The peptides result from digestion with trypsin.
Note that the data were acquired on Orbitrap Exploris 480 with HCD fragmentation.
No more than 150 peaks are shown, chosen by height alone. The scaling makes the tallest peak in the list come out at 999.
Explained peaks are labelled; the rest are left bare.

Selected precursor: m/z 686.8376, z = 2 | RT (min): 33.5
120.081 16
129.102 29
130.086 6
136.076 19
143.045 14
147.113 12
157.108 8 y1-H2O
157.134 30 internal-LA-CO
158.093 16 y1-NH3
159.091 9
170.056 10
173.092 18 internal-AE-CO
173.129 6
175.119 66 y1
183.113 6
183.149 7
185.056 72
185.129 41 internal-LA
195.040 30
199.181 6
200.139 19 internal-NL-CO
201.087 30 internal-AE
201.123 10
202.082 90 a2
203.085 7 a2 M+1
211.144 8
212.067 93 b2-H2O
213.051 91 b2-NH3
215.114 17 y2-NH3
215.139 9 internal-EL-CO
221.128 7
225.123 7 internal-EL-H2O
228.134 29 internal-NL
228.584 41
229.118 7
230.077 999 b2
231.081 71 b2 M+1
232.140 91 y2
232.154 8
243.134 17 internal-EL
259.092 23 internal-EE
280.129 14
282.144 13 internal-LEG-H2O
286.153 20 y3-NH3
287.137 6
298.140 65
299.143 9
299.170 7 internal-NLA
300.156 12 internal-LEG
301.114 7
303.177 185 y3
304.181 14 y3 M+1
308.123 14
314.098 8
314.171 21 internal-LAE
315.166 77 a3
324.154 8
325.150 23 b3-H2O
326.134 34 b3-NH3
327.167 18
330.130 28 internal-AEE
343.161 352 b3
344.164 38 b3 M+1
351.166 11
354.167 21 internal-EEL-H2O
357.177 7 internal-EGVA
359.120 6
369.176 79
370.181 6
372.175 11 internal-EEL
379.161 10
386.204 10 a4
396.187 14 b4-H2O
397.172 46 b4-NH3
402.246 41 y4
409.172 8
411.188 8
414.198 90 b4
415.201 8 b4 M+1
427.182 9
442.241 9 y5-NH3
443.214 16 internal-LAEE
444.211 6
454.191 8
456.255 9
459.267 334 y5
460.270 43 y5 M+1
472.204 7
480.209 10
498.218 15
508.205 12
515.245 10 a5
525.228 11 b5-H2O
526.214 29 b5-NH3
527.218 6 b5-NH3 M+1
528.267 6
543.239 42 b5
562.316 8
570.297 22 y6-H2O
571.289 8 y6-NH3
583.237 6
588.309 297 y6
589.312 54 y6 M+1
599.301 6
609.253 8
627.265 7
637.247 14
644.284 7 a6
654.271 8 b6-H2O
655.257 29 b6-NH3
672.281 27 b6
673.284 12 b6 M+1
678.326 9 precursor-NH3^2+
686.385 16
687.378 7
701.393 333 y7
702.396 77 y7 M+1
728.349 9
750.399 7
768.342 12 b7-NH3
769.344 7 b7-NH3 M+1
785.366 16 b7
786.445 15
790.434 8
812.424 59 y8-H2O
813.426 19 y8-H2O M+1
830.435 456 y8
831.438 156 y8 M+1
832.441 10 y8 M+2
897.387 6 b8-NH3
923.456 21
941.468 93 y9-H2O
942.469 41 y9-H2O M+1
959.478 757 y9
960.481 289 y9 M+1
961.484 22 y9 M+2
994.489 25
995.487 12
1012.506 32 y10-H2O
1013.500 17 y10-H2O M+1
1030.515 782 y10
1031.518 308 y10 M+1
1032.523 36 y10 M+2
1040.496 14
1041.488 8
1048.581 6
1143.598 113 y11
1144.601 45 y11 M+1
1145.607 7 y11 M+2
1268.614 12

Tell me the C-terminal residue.
It is arginine (R).

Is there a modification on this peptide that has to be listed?
No, there is none to report.

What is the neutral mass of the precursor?
Mass (neutral) 1371.661 Da, computed as (m/z − 1.00728) × 2.

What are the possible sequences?
1) DNLAEELEGVAGR	confident, 99%

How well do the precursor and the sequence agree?
-1.7 ppm, based on a calculated m/z of 686.8388.